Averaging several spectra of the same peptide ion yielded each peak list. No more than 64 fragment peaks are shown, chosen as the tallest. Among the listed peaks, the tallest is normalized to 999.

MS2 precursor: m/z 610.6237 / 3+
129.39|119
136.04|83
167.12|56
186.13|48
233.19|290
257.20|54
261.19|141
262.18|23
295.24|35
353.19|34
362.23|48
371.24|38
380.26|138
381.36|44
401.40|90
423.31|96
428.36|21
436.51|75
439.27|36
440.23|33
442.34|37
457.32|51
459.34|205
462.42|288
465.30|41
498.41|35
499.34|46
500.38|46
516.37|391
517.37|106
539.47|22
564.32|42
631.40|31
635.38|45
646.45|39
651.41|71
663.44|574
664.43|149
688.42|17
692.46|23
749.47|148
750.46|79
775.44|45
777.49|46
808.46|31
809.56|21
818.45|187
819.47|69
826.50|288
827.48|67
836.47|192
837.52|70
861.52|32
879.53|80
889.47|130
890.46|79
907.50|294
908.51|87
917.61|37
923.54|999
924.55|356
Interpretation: GQGHPTGNSAPYFGPSQK
Certainty: secure, 99%
Modified residues: none; Bonds covered: 10 of 17
Peaks accounted for: imm(Y) at 136.04; b2 at 186.13; y2-H2O at 257.20; b4 at 380.26; b4 iso1 at 381.36; y4-NH3 at 442.34; y4 at 459.34; y8++ at 462.42; y5-NH3 at 499.34; y5 at 516.37; y5 iso1 at 517.37; b7 at 635.38; y6-NH3 at 646.45; y6 at 663.44; y6 iso1 at 664.43; b8 at 749.47; b8 iso1 at 750.46; b9-H2O at 818.45; y7 at 826.50; y7 iso1 at 827.48; b9 at 836.47; b9 iso1 at 837.52; b10-H2O at 889.47; b10 at 907.50; b10 iso1 at 908.51; y8 at 923.54; y8 iso1 at 924.55

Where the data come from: The analysed material came from Zea mays. The method of fragmentation was HCD. Fragment tolerance: 0.5 m/z.